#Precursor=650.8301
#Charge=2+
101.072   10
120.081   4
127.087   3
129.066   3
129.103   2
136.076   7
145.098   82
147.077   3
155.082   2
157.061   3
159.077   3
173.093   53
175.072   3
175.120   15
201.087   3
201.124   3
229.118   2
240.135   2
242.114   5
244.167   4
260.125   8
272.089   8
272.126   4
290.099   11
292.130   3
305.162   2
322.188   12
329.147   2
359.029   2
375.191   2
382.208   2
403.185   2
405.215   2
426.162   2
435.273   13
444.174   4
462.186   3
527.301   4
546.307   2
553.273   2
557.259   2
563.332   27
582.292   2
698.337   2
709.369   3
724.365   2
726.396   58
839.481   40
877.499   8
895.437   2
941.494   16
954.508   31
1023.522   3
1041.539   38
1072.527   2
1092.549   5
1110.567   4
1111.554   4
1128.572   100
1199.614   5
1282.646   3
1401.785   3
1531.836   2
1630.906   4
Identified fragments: 175.120: y1+ +R; 322.188: y2+ +F; 435.273: y3+ +L; 563.332: y4+ +Q; 726.396: y5+ +Y; 839.481: y6+ +L; 954.508: y7+ +D; 1041.539: y8+ +S; 1128.572: y9+ +S; 1199.614: y10+ +A; 173.093: b2+ +TA; 260.125: b3+ +S; 462.186: b5+ +SD; 305.162: y2-NH3+; 546.307: y4-NH3+; 709.369: y5-NH3+; 1023.522: y8-H2O+; 1110.567: y9-H2O+; 1111.554: y9-NH3+; 155.082: b2-H2O+; 242.114: b3-H2O+; 329.147: b4-H2O+; 444.174: b5-H2O+; 557.259: b6-H2O+; 145.098: a2+; 147.077: int SS-CO; 157.061: int SS-H2O; 159.077: int AS; 175.072: int SS; 201.124: int DL-CO; 229.118: int DL; 272.089: int SSD-H2O; 290.099: int SSD; 292.130: int YQ; 403.185: int SSDL; 405.215: int LYQ; 101.072: imm(Q); 120.081: imm(F); 136.076: imm(Y)
Proposed peptide: TASSDLYQLFR
Confidence in the match: 99%
Modified residues: none; Precursor error: -0.2 ppm; Matched intensity: 87%; Cleavages seen: 10 of 10; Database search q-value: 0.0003; Order not fixed by the main ion series: none

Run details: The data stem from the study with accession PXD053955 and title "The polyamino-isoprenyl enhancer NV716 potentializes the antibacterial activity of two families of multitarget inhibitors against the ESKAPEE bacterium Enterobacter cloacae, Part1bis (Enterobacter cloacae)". The origin of the sample is Enterobacter cloacae. Recorded for this sample: strain: ATCC 23355; material: cell lysate; extract: streptavidin enrichment of click-labelled proteins. Protease: trypsin. The experiment used Q Exactive Plus as its mass spectrometer. Charge deconvolution was applied to those fragments whose charge was readable.